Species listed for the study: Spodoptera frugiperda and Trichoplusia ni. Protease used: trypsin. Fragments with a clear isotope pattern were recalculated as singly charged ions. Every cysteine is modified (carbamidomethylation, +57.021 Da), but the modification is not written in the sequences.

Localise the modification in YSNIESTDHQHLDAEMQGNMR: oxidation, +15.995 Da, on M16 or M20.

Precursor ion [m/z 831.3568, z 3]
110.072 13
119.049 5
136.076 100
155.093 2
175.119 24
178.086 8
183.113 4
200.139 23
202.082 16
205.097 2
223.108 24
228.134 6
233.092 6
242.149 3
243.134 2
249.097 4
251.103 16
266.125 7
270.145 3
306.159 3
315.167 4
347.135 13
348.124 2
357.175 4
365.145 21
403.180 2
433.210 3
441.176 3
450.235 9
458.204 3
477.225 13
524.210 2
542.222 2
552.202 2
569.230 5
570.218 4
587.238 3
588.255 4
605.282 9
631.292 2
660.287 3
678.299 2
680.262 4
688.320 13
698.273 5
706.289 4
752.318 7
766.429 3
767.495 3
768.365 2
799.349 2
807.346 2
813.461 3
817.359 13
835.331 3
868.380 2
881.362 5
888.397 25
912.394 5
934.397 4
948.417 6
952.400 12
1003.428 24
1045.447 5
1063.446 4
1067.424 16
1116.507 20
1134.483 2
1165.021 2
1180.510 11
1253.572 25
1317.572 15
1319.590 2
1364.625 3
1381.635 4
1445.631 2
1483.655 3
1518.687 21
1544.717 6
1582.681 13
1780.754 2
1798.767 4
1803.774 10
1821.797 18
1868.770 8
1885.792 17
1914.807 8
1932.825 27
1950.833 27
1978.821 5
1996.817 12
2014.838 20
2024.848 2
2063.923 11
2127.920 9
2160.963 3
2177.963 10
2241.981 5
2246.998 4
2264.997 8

Ion evidence (y2+ at 306.159, y4+ at 477.225 and y5+ at 605.282) fits M16, not M20. The position is M16, as in YSNIESTDHQHLDAEM[Oxidation]QGNMR.

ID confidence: firm
Fragment assignments:
imm(H) 110.072
imm(Y) 136.076
y1+ 175.119
int. NI-CO 200.139
int. SN 202.082
a2+ 223.108
int. NI 228.134
b2-H2O+ 233.092
int. IE 243.134
b2+ 251.103
int. HQ 266.125
y2+ 306.159
int. SNI 315.167
b3-H2O+ 347.135
int. AEM[Oxidation] 348.124
int. NIE 357.175
b3+ 365.145
y3-NH3+ 403.180
int. STDH 441.176
y4+ 477.225
b10++ 588.255
y5+ 605.282
y6-CH4SO+ 688.320
y6+ 752.318
y7-CH4SO+ 817.359
y7+ 881.362
y8-CH4SO+ 888.397
y8-H2O+ 934.397
y8+ 952.400
y9-CH4SO+ 1003.428
y9+ 1067.424
y10-CH4SO+ 1116.507
y10+ 1180.510
y11-CH4SO+ 1253.572
y11+ 1317.572
y12-CH4SO+ 1381.635
y12+ 1445.631
y13-CH4SO+ 1518.687
y13+ 1582.681
y15-H2O+ 1780.754
y15+ 1798.767
y16-CH4SO+ 1821.797
y16-NH3+ 1868.770
y16+ 1885.792
y17-CH4SO+ 1950.833
y17-H2O+ 1996.817
y17+ 2014.838
y18-CH4SO+ 2063.923
y18+ 2127.920
y19-CH4SO+ 2177.963
y19+ 2241.981
y20-CH4SO+ 2264.997